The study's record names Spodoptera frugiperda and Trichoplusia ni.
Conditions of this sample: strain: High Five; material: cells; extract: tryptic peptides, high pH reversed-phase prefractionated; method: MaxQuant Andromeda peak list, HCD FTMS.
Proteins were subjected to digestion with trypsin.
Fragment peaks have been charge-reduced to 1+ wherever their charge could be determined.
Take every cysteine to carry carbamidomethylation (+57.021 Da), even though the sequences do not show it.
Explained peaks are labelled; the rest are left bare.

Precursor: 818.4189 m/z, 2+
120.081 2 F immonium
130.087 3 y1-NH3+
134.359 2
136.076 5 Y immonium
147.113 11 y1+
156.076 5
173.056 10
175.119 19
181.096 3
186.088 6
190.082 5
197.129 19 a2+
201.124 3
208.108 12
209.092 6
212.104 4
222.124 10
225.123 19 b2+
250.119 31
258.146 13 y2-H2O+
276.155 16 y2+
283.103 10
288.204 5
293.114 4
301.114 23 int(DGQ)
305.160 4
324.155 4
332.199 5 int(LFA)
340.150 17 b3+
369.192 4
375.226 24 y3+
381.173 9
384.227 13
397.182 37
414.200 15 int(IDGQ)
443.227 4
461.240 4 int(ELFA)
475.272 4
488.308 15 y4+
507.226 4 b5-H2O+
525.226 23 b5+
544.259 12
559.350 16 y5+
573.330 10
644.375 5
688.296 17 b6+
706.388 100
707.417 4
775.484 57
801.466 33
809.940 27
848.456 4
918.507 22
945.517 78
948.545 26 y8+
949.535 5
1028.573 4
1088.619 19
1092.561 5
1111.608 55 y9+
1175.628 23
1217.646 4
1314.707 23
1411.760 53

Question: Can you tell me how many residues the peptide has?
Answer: 14 residues in total.

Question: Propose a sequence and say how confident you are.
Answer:
* [Gln->pyro-Glu]-QIDGQYELFALVEK, probability 0.99

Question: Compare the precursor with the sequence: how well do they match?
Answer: That is an error of +2.5 ppm, since the calculated m/z is 818.4169.

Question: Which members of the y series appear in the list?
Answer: y1, y2, y3, y4, y5, y8 and y9.

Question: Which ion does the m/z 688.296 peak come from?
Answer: m/z 688.296 is identified as b6+, representing the first 6 residues (QIDGQY), charge 1+.